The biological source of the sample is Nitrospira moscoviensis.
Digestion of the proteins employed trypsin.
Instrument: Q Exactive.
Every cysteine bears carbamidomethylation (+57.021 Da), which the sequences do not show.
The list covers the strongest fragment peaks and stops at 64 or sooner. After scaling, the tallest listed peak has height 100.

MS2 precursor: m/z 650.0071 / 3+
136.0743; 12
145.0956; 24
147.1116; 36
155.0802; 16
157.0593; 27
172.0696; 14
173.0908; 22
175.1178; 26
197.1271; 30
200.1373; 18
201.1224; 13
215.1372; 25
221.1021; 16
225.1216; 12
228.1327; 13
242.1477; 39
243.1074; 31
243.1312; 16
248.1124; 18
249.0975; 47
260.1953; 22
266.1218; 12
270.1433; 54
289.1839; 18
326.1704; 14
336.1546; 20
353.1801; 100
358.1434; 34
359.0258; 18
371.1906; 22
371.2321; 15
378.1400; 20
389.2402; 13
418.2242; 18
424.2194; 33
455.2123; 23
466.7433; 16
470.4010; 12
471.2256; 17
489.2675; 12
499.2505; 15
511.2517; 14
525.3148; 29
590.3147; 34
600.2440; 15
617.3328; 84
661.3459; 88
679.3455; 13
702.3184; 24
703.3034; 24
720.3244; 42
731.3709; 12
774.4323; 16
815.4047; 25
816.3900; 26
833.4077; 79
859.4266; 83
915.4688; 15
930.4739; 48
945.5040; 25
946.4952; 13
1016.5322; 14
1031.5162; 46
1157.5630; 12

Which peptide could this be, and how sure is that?
QHPDLELVAGNIATAEAAK
Confidence in the match: very strong, 99%

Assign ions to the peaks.
y3++	145.0956
y1	147.1116
y2-H2O	200.1373
y2-NH3	201.1224
int(VAG)	228.1327
int(AGN)	243.1074
b2-H2O	248.1124
b2-NH3	249.0975
b2	266.1218
y3	289.1839
int(PDL)	326.1704
y4	418.2242
int(PDLE)	455.2123
b8++	466.7433
y5	489.2675
y6	590.3147
y7	661.3459
b6-H2O	702.3184
b6-NH3	703.3034
b6	720.3244
y8	774.4323
b7-H2O	815.4047
b7-NH3	816.3900
b7	833.4077
y10	945.5040
y11	1016.5322
b11-NH3	1157.5630

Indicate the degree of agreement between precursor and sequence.
Calculated m/z 650.0093 implies an error of -3.4 ppm.